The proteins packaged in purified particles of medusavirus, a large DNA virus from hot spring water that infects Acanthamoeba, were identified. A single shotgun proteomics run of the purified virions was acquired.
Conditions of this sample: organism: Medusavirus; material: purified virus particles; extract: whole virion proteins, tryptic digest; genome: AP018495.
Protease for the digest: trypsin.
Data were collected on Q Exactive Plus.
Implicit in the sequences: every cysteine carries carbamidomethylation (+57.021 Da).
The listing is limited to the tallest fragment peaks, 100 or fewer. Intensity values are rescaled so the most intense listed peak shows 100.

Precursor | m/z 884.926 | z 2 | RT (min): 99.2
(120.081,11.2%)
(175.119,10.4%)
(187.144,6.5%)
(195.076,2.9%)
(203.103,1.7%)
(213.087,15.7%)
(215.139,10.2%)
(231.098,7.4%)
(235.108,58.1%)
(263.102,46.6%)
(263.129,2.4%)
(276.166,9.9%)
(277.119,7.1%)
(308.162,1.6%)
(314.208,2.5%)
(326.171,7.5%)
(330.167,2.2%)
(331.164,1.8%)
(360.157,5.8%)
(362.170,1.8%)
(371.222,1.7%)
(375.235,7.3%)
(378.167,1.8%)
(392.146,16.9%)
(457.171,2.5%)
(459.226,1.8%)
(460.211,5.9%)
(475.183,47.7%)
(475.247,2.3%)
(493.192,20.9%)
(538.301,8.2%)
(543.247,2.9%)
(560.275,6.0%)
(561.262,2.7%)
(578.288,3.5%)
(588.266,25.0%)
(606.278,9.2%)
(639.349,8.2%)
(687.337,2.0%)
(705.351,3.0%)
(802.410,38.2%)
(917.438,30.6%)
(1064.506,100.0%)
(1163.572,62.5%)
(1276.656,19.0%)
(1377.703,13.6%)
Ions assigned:
* 120.081 = Imm-F
* 175.119 = y1
* 187.144 = TL-CO internal
* 203.103 = ET-CO internal
* 213.087 = ET-H2O internal
* 215.139 = TL internal
* 231.098 = ET internal
* 235.108 = a2
* 263.102 = b2
* 276.166 = y2
* 277.119 = FE internal
* 314.208 = TLV internal
* 360.157 = FET-H2O internal
* 362.170 = VFD internal
* 375.235 = y3
* 378.167 = FET internal
* 392.146 = b3
* 459.226 = y7^2
* 475.183 = b4-H2O
* 493.192 = b4
* 538.301 = y4
* 588.266 = b5-H2O
* 606.278 = b5
* 639.349 = y5
* 687.337 = b6-H2O
* 705.351 = b6
* 802.410 = y6
* 917.438 = y7
* 1064.506 = y8
* 1163.572 = y9
* 1276.656 = y10
* 1377.703 = y11
Top hit: DFETLVFDYTYVTR
Conf.: moderate
Not ruled out: DFETIVFDYTYVTR [very low]
Observed mass: 1767.837 Da